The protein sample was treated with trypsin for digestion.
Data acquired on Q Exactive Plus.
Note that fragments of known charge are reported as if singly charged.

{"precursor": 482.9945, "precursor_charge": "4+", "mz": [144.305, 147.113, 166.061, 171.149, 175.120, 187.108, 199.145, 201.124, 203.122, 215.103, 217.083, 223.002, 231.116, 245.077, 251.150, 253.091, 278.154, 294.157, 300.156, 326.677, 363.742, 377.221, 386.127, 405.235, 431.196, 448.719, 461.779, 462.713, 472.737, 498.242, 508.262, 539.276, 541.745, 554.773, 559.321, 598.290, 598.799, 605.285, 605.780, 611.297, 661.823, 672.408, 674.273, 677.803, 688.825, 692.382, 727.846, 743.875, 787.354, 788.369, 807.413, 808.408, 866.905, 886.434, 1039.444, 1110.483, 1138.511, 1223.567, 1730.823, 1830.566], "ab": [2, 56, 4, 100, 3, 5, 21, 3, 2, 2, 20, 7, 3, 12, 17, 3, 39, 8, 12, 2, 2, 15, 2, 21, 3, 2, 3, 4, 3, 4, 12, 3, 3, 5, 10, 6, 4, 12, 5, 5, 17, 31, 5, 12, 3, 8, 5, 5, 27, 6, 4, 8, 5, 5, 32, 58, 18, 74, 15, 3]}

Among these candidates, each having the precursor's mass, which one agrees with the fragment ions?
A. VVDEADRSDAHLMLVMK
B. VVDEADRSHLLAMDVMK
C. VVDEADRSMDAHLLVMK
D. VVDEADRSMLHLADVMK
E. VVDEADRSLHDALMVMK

Option E, VVDEADRSLHDALMVMK. b and y ions with a match: 8 for A, 9 for B, 8 for C, 8 for D and 12 for E.

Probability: 99%
Assigned peaks: [(147.113, "y1"), (171.149, "a2"), (199.145, "b2"), (278.154, "y2"), (300.156, "DAL internal"), (377.221, "y3"), (431.196, "DALM internal"), (472.737, "y8 2+"), (508.262, "y4"), (539.276, "y14 3+"), (692.382, "y6"), (743.875, "y13 2+"), (807.413, "y7"), (808.408, "y14 2+"), (1730.823, "y15")]